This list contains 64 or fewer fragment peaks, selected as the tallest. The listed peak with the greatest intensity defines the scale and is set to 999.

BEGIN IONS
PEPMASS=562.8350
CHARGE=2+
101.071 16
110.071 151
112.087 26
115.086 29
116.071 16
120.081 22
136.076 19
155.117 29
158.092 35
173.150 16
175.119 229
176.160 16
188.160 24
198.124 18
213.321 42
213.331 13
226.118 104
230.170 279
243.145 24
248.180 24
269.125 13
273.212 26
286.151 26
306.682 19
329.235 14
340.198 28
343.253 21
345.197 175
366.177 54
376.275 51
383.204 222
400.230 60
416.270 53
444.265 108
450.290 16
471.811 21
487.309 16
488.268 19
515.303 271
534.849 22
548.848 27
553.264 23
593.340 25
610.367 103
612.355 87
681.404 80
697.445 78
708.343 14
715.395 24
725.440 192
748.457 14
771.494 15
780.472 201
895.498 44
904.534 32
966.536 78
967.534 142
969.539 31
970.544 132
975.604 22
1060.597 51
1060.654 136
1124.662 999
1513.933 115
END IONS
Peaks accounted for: imm Q = 101.071; imm R-NH3 = 112.087; y1-NH3 = 158.092; y1 = 175.119; whole tag = 230.170; y2-NH3 = 286.151; b1 = 345.197; y3-NH3 = 383.204; y3 = 400.230; a2 = 416.270; b2 = 444.265; a3 = 487.309; b3 = 515.303; y5-NH3 = 593.340; y5 = 610.367; b4 = 612.355; y6 = 681.404; a5 = 697.445; b5 = 725.440; y7 = 780.472; p = 1124.662
Best candidate: (tmt)-DVAPLPQR
Posterior probability: 98%
Mods: a TMT 6/10/11-plex tag on the N-terminus
Precursor error: +0.2 ppm
Species: Homo sapiens
Precursor neutral mass: 1123.655 Da
Order not shown by the fragments: P6-Q7

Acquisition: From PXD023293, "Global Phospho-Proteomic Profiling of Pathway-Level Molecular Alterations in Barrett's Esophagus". Species: Homo sapiens. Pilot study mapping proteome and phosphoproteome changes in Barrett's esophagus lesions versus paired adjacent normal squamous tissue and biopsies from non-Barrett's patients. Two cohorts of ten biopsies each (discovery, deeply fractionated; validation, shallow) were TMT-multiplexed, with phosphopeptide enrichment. The peptides come from proteins digested with trypsin. The measurements were made on Q Exactive HF-X. Processing: isotope clusters collapsed and converted to charge 1; other peaks left as measured.